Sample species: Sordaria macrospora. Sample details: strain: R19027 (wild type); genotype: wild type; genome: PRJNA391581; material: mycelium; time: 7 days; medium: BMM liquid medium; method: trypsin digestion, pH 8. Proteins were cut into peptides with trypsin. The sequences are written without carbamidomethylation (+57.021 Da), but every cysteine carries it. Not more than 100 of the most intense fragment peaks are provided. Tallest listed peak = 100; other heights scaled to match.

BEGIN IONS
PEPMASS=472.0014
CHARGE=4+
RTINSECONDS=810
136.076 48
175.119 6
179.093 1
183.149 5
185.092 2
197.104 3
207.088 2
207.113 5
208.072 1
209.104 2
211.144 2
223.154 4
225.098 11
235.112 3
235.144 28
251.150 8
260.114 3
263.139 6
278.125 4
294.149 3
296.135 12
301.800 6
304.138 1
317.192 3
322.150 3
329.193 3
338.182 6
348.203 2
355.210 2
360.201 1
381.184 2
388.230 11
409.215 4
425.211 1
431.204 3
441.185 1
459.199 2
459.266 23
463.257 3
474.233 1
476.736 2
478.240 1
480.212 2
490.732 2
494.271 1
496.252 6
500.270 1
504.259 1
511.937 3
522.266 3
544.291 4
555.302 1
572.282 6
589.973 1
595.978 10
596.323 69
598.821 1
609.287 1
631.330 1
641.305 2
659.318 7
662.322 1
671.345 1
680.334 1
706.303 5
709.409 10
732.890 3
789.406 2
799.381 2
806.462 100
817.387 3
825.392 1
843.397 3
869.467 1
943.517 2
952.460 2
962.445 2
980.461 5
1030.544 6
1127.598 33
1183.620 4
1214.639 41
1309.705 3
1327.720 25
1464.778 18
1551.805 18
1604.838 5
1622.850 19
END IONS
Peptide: VYASHLSPSHPLHAAAAR
Est. probability: 0.99
Formula: C84H129N27O23
Matched intensity: 83%
Bonds covered: 16 of 17
Protein: Galactose-1-phosphate uridylyltransferase (SMACR_01148, A0A8S8ZRW1)
Protein's organism: Sordaria macrospora
Observed mass: 1883.976 Da
Peak annotations: 136.076 is immonium Y | 175.119 is y1 | 183.149 is internal-PL-CO | 185.092 is internal-SP | 197.104 is internal-SH-CO | 207.088 is internal-SH-H2O | 209.104 is internal-HA | 211.144 is internal-PL | 223.154 is internal-HL-CO | 225.098 is internal-SH | 235.144 is a2 | 251.150 is internal-HL | 263.139 is b2 | 278.125 is internal-ASH-H2O | 296.135 is internal-ASH | 304.138 is internal-PSH-H2O | 317.192 is y3 | 322.150 is internal-PSH | 338.182 is internal-SHL | 348.203 is internal-HPL | 355.210 is y7^2 | 388.230 is y4 | 409.215 is internal-ASHL | 425.211 is internal-SHLS | 459.199 is internal-YASH | 459.266 is y5 | 555.302 is y11-H2O^2 | 595.978 is y17^3 | 596.323 is y6 | 598.821 is y12-H2O^2 | 671.345 is b6 | 709.409 is y7 | 732.890 is y14^2 | 806.462 is y8 | 943.517 is y9 | 1030.544 is y10 | 1127.598 is y11 | 1214.639 is y12 | 1309.705 is y13-H2O | 1327.720 is y13 | 1464.778 is y14 | 1551.805 is y15 | 1604.838 is y16-H2O | 1622.850 is y16